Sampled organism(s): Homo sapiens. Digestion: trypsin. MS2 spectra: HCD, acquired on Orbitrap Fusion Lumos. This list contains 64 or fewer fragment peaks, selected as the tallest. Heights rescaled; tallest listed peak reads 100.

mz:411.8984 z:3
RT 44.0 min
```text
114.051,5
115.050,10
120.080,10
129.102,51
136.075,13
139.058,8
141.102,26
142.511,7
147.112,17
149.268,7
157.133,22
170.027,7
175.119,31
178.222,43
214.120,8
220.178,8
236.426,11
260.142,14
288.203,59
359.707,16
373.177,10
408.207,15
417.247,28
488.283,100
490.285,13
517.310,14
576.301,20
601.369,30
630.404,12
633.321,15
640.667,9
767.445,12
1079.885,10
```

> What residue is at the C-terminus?
Arginine, written R.

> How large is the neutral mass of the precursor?
First m/z − 1.00728, then × 3: 1232.673 Da.

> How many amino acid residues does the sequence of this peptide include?
Length: 9 residues.

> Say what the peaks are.
mz,ion
175.119,y1 +R
288.203,y2 +I
417.247,y3 +E
488.283,y4 +A
601.369,y5 +I
260.142,b2 +KM
633.321,b4 +MK(gg)
373.177,b3-H2O

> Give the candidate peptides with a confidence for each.
KMMK(gg)IAEIR (99%)